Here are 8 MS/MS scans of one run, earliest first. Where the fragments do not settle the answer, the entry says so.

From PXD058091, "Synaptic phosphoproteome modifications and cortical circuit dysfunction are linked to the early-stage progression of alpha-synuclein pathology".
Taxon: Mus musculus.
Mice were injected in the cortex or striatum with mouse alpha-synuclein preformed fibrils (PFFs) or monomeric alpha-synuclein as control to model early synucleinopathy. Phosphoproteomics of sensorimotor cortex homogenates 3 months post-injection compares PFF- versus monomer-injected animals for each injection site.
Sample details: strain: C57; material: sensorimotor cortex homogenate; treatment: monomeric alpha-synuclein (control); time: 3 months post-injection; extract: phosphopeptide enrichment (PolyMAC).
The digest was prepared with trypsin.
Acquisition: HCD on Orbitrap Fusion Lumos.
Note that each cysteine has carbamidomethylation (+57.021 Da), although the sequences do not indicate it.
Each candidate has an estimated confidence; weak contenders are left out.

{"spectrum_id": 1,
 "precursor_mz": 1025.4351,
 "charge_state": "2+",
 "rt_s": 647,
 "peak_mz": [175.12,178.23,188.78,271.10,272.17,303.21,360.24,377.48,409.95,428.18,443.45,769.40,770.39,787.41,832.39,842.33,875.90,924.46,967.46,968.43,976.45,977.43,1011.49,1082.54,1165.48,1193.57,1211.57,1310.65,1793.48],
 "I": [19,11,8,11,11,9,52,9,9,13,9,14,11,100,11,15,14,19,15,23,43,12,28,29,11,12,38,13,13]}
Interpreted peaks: 175.12 y1, 271.10 b3-H3PO4, 303.21 y2, 360.24 y3, 428.18 int PSQD, 769.40 y7-H2O, 770.39 y7-NH3, 787.41 y7, 832.39 y15-H2O++, 875.90 y16-H3PO4++, 924.46 y8, 976.45 parent-H3PO4++, 1011.49 y9, 1082.54 y10, 1165.48 b11-H3PO4, 1193.57 y11-H2O, 1211.57 y11, 1310.65 y12
Assignment: SNS[Phospho]QENVEASHPSQDGKR
Match confidence: 95%
Other possibilities: none
Theoretical neutral mass: 2048.8549 Da; Error: +0.4 ppm; Intensity explained: 77%

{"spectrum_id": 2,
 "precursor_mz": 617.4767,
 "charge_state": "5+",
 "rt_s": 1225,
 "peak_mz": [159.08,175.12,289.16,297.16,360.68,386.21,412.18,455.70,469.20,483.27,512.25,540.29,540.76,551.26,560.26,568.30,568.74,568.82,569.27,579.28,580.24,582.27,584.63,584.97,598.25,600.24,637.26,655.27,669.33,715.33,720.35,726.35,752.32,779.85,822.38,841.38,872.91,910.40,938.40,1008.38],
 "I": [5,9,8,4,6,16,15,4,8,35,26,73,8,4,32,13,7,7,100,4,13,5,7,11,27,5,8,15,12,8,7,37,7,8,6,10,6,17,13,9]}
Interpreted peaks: 159.08 b2, 175.12 y1, 360.68 y6++, 582.27 y15+++, 715.33 y12++, 720.35 y6, 779.85 y13++, 872.91 y15++
Assignment: SAS[Phospho]QERSLDEGVSVEGEKEHEPHSSHR
Match confidence: 30%
Other possibilities: SASQERS[Phospho]LDEGVSVEGEKEHEPHSSHR, probability 20%; S[Phospho]ASQERSLDEGVSVEGEKEHEPHSSHR, probability 5%
Positional isomers that this scan does not fully resolve.

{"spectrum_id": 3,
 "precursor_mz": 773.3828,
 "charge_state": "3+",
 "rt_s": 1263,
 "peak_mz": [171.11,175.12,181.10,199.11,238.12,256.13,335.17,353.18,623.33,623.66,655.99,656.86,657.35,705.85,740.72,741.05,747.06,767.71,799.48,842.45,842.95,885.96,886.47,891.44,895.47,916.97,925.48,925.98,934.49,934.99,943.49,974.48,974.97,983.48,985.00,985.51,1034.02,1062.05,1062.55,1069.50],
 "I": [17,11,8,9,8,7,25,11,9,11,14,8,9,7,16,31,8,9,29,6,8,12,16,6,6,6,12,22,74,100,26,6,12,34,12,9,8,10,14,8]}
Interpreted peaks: 171.11 int AV, 175.12 y1, 181.10 int PT-H2O, 199.11 int PT, 238.12 int GPT-H2O, 256.13 int GPT, 335.17 b4-H2O, 353.18 b4, 656.86 y14-H3PO4++, 705.85 y14++, 740.72 parent-H3PO4+++, 741.05 parent-H3PO4+++ M+1, 767.71 parent-NH3+++, 799.48 y8, 842.45 y18-H3PO4++, 842.95 y18-H3PO4++ M+1, 885.96 y19-H3PO4++, 886.47 y19-H3PO4++ M+1, 891.44 y18++, 934.49 y20-H3PO4++, 934.99 y20-H3PO4++ M+1, 974.48 y20-H2O++, 974.97 y20-NH3++, 983.48 y20++, 1062.05 y23-H3PO4++, 1062.55 y23-H3PO4++ M+1
Assignment: PGPTPSGTNVGSSGRS[Phospho]PSKAVAAR
Match confidence: 65%
Other possibilities: PGPTPSGTNVGS[Phospho]SGRSPSKAVAAR, probability 10%; PGPTPSGTNVGSS[Phospho]GRSPSKAVAAR, probability 10%
Positional isomers that this scan does not fully resolve.

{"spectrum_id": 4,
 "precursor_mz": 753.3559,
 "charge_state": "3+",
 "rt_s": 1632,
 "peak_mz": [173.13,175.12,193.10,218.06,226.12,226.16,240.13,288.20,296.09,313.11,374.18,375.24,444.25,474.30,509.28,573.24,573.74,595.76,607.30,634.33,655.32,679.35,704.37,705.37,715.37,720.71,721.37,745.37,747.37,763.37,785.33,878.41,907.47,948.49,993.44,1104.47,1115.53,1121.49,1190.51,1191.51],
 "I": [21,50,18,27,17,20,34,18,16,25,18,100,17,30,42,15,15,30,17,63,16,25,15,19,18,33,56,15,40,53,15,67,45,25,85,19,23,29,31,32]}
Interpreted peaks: 175.12 y1, 374.18 y7++, 679.35 b7, 747.37 y7, 948.49 b10-H3PO4, 1115.53 y11
Assignment: RPDAPAASLS[Phospho]PPAAEPGHSGHR
Match confidence: 35%
Other possibilities: RPDAPAAS[Phospho]LSPPAAEPGHSGHR, probability 25%
Positional isomers that this scan does not fully resolve.

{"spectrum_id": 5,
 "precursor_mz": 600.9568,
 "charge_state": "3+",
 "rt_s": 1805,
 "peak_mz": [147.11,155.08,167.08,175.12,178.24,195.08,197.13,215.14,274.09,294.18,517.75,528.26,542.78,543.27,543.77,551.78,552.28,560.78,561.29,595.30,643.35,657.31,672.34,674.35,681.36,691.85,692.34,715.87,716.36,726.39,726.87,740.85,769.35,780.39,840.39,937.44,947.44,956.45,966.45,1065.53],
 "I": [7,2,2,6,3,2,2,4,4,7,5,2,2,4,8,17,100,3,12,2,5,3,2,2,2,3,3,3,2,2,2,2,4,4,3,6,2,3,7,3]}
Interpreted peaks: 147.11 y1, 294.18 y2, 681.36 y14++, 715.87 y15-H3PO4++, 780.39 y8, 966.45 y10, 1065.53 y11
Assignment: GSKS[Phospho]PAKVGEGGSGIDFK
Match confidence: 90%
Other possibilities: none
Theoretical neutral mass: 1799.8455 Da; Error: +1.7 ppm; Intensity explained: 13%; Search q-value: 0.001

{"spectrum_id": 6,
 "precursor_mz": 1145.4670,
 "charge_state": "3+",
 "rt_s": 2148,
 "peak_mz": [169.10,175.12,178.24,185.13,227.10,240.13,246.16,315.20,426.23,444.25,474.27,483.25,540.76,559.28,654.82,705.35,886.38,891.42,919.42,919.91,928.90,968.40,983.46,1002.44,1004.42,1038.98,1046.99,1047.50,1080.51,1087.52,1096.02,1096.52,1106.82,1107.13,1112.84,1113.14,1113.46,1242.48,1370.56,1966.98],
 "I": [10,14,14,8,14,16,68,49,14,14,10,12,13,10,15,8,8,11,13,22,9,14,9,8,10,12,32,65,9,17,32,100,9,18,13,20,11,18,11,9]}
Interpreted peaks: 175.12 y1, 246.16 y2, 474.27 y4, 483.25 y8++, 540.76 y9++, 654.82 y11++, 891.42 y15++, 983.46 y17-H3PO4++, 1080.51 y9
Assignment: EGEAAGGDHETESTS[Phospho]DKETDIDDRYGDLDAR
Match confidence: 50%
Other possibilities: EGEAAGGDHETES[Phospho]TSDKETDIDDRYGDLDAR, probability 15%; EGEAAGGDHET[Phospho]ESTSDKETDIDDRYGDLDAR, probability 10%; EGEAAGGDHETEST[Phospho]SDKETDIDDRYGDLDAR, probability 10%
Positional isomers that this scan does not fully resolve.

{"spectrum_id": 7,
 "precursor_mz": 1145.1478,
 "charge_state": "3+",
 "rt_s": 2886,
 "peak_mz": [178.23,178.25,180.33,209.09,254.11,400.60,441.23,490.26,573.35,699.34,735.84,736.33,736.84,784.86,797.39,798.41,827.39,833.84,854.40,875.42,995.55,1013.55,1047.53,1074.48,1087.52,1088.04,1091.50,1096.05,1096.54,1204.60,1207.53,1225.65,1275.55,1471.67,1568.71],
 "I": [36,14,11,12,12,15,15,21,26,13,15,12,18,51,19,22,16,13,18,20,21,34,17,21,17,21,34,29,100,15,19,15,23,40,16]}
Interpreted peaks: 441.23 int PETI, 490.26 y4, 573.35 b5, 736.33 y13-H3PO4++, 736.84 y13-H3PO4++ M+1, 784.86 y14-H3PO4++, 833.84 y14++, 875.42 y7, 995.55 b9-H2O, 1013.55 b9, 1074.48 y9-NH3, 1091.50 y9, 1225.65 b11, 1275.55 y11-H3PO4, 1471.67 y13-H3PO4, 1568.71 y14-H3PO4
Assignment: KNTTKPETIPDMEDS[Phospho]PPVS[Phospho]DSEEQQESVR
Match confidence: 80%
Other possibilities: KNTTKPETIPDMEDS[Phospho]PPVSDS[Phospho]EEQQESVR, probability 5%
Positional isomers that this scan does not fully resolve.

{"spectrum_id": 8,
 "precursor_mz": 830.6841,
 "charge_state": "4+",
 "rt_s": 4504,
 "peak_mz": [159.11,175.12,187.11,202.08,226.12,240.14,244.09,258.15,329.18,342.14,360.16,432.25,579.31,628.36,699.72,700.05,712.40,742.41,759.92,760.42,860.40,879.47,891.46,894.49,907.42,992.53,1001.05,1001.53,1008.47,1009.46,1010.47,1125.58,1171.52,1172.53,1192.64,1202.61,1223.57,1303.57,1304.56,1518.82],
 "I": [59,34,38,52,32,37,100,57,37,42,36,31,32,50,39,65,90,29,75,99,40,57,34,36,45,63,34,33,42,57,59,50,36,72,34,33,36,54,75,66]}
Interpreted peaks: 159.11 y3++, 202.08 b2, 240.14 int PAA, 258.15 int GSL, 342.14 b4-H2O, 360.16 b4, 432.25 y4, 579.31 int PPAALE, 628.36 y6, 699.72 y20+++, 700.05 y20+++ M+1, 742.41 y7, 759.92 y14++, 760.42 y14++ M+1, 879.47 y8, 992.53 y9, 1125.58 b12-H3PO4, 1223.57 b12, 1303.57 b13-NH3, 1304.56 b13-NH3 M+1, 1518.82 y14
Assignment: NSSAITS[Phospho]PKGSLPPAALEPQTTVIHNPVDGIK
Match confidence: 65%
Other possibilities: NSSAITSPKGS[Phospho]LPPAALEPQTTVIHNPVDGIK, probability 15%; NSS[Phospho]AITSPKGSLPPAALEPQTTVIHNPVDGIK, probability 5%
Positional isomers that this scan does not fully resolve.